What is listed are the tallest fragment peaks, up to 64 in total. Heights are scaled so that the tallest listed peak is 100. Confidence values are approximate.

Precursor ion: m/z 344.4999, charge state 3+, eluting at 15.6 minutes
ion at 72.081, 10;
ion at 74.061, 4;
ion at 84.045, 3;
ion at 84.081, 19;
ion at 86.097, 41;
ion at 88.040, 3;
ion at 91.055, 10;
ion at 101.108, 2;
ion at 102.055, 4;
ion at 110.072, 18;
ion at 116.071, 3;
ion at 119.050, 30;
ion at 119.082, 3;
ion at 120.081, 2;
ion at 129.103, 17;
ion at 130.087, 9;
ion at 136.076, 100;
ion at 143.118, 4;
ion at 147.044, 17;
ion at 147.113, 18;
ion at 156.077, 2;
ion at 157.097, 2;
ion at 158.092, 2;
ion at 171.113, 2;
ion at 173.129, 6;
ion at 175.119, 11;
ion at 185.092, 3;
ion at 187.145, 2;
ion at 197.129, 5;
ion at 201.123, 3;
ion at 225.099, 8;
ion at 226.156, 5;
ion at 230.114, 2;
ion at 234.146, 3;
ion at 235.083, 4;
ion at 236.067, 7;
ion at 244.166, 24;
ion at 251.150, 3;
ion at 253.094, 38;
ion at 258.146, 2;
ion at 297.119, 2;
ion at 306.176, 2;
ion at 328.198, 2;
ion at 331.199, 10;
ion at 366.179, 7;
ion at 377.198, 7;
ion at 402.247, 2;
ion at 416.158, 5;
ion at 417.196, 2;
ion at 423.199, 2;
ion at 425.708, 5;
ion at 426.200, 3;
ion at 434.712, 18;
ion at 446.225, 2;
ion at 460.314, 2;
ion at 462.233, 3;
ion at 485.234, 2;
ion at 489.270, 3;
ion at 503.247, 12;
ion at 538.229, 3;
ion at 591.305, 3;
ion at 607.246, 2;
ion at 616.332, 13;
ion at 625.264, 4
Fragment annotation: 147.113 is y1 | 74.061 is y1++ | 244.166 is y2 | 331.199 is y3 | 446.225 is y4 | 503.247 is y5 | 616.332 is y6 | 377.198 is y7++ | 434.712 is y8++ | 416.158 is b3 | 129.103 is y1-H2O | 130.087 is y1-NH3 | 226.156 is y2-H2O | 157.097 is y3-H2O++ | 485.234 is y5-H2O | 425.708 is y8-H2O++ | 426.200 is y8-NH3++ | 143.118 is internal LG-CO | 171.113 is internal LG | 185.092 is internal SP | 225.099 is internal DH-CO | 251.150 is internal HL | 253.094 is internal DH | 366.179 is internal DHL | 423.199 is internal DHLG | 84.081 is immonium K-NH3 | 86.097 is immonium L/I | 88.040 is immonium D | 101.108 is immonium K | 110.072 is immonium H | 136.076 is immonium Y
Proposed peptide: YDHLGDSPK 99%
Modifications: none
Theoretical neutral mass: 1030.4720 Da
Cleavages seen: 8 of 8
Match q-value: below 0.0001
Taxon: Mus musculus
Precursor neutral mass: 1030.478 Da
Order not fixed by the main ion series: none

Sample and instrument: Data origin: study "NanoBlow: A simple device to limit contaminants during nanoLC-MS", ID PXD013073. The sample was obtained from Mus musculus. The sample: material: brain tryptic digest; dose: 100 ng peptide injected. For digestion, trypsin was used. Mass spectrometer Q Exactive, fragmentation HCD.